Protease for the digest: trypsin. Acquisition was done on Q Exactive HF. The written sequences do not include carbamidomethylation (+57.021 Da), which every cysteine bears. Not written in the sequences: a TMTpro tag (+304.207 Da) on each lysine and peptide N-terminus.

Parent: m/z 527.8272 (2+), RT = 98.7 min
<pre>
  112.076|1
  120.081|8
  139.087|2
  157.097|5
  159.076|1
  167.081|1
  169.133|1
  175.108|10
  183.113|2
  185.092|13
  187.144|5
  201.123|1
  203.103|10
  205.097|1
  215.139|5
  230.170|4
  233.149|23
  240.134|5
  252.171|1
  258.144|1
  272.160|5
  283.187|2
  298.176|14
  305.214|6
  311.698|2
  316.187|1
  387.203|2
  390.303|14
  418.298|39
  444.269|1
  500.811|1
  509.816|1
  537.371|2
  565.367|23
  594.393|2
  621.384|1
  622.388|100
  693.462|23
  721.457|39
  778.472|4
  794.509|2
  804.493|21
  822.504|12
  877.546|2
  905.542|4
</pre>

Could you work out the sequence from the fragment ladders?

Taking the precursor at m/z 527.8272 with its charge of 2+, we get a neutral mass of 1053.640 Da.

The b-ion series, read from the N-terminus, with a start of 1.007 (one proton):
b1 418.298: +417.291 = L/I with the terminal +304.21
b2 565.367: +147.069 = F
b3 622.388: +57.021 = G
b4 721.457: +99.069 = V
b5 822.504: +101.047 = T
Difference between MH+ less water and the last b ion: 214.13 = a mass that would fit L/I + T

Partial sequence: LFGVT(214.13 Da). I and L are not distinguished.

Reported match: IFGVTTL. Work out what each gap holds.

TL accounts for the 214.13 gap (calc. 214.132).
Total: 1053.639 Da calculated, 1053.640 Da from the precursor.

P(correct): 95%
Peak identities: 120.081 imm. F, 157.097 int(GV), 175.108 int(TT-CO), 183.113 int(VT-H2O), 185.092 int(TT-H2O), 201.123 int(VT), 203.103 int(TT), 205.097 int(FG), 215.139 y2-H2O, 233.149 y2, 240.134 int(GVT-H2O), 258.144 int(GVT), 305.214 intact tag, 316.187 y3-H2O, 390.303 a1, 418.298 b1, 537.371 a2, 565.367 b2, 594.393 a3, 622.388 b3, 693.462 a4, 721.457 b4, 794.509 a5, 804.493 b5-H2O, 822.504 b5, 905.542 b6-H2O